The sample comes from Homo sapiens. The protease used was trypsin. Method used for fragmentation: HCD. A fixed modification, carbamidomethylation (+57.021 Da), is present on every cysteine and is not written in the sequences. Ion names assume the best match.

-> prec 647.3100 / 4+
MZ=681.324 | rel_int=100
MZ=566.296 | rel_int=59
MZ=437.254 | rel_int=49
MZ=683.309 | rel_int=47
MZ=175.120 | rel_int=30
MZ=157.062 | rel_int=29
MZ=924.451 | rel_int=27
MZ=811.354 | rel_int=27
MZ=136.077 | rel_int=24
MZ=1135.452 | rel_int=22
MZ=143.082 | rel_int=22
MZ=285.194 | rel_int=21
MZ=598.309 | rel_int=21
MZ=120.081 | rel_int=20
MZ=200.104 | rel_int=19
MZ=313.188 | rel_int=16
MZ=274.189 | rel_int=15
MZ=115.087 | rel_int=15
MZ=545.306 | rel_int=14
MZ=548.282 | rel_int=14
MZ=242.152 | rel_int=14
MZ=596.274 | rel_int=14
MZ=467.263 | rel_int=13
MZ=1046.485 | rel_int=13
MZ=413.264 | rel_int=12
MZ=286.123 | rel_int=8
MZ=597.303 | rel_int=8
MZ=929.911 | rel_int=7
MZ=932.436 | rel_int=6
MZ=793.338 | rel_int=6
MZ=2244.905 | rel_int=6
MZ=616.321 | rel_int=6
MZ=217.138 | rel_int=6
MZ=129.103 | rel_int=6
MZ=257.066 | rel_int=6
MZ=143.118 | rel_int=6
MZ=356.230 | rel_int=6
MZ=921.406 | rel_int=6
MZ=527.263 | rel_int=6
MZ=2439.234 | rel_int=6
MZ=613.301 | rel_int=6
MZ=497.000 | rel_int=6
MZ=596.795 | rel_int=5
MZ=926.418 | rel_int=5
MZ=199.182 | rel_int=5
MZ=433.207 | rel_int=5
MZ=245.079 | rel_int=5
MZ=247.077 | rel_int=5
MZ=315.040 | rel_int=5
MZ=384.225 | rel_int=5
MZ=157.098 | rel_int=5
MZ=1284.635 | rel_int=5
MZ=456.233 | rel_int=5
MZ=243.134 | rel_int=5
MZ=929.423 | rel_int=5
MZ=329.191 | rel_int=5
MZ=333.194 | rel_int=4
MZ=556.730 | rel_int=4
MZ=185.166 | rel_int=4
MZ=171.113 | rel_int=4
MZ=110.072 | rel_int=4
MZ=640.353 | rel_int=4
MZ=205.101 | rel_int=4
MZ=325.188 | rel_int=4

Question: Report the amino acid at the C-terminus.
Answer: That is arginine (R).

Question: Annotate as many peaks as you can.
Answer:
y1: 175.120
y2: 274.189
y3: 437.254
y4: 566.296
y5: 681.324
y7: 926.418
y15^2+: 929.423
b2: 143.082
b3: 200.104
b4: 313.188
b5: 384.225
b7: 616.321
y4-H2O: 548.282
b6-H2O: 467.263
b7-H2O: 598.309
a2: 115.087
a4: 285.194
a5: 356.230
GL-CO internal: 143.118
GL internal: 171.113
AGL internal: 242.152
DE internal: 245.079
MD internal: 247.077
immonium Y: 136.077

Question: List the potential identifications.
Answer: AAGLATMISTM(+15.99)RPDIDNMDEYVR
Assignment confidence: probable, 95%

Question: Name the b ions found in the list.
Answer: b2, b3, b4, b5 and b7.

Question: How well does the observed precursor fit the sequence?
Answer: Calculated m/z: 647.3054; error: +7.1 ppm.

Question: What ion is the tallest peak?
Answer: The ion observed at m/z 681.324 is y5. It represents the last 5 residues (DEYVR), charge 1+.

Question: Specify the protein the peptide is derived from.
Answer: Splicing factor 3B subunit 1 (SF3B1, O75533), residues 603 to 625.